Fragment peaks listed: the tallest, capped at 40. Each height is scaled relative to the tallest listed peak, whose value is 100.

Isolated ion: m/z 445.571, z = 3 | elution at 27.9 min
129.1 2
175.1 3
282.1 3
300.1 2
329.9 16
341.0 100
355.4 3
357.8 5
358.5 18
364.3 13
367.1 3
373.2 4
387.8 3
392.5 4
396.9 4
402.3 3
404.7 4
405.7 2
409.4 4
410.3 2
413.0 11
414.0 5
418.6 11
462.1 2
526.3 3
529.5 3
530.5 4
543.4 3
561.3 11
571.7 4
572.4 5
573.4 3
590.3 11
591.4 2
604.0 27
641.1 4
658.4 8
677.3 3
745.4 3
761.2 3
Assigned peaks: 175.1 -> y1, 329.9 -> y6++, 364.3 -> y7-H2O++, 373.2 -> y7++, 462.1 -> b3, 530.5 -> y9++, 561.3 -> y5, 590.3 -> b4, 591.4 -> b4 iso1, 604.0 -> y10++, 658.4 -> y6, 677.3 -> b5, 745.4 -> y7
Match: KM[Oxidation]WKSPN[Deamidated]GTIR, 0.80
Observed mass: 1333.691 Da

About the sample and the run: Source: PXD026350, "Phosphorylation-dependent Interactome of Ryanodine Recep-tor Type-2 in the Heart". The sample analysed here came from Mus musculus. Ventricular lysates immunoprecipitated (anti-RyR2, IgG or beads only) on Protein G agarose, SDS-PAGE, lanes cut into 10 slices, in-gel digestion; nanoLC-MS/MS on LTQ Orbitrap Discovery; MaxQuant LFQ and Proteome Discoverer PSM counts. Sample conditions: material: heart ventricle lysate. The enzyme used for digestion was trypsin. Mass spectrometer: LTQ Orbitrap Discovery. Fragmentation method: CID. Expect fragment mass errors of up to 0.5 m/z.